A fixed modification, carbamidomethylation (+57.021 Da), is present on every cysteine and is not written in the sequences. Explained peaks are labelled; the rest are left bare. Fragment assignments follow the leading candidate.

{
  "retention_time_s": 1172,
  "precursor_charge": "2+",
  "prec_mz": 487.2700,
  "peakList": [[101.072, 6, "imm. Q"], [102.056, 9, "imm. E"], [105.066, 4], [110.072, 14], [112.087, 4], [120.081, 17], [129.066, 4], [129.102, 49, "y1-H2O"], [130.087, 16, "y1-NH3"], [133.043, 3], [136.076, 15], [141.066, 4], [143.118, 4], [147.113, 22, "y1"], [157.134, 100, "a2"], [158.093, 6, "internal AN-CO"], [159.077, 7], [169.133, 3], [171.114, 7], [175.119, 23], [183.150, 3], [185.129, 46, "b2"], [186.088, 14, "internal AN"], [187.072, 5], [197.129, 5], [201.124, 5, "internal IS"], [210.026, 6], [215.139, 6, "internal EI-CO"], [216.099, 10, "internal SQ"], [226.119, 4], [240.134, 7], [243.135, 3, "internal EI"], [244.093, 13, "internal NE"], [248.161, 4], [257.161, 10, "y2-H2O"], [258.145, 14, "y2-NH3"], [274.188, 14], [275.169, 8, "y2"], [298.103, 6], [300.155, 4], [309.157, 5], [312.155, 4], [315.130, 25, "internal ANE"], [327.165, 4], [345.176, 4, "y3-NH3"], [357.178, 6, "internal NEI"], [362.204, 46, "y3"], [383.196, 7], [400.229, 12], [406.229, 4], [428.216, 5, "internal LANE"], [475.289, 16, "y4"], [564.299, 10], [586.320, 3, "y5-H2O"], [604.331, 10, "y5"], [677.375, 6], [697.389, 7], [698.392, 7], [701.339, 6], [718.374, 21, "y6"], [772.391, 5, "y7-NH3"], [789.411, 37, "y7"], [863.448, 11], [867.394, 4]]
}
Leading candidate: ALANEISQK
Confidence in the match: secure, 99%
Other candidates: none close
Modifications: none | Theoretical neutral mass: 972.5240 Da | Bonds covered: 7 of 8

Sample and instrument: Organism: Homo sapiens. Conditions of this sample: material: ejaculated spermatozoa. Peptides were generated by digestion with trypsin. Peptide fragmentation: HCD.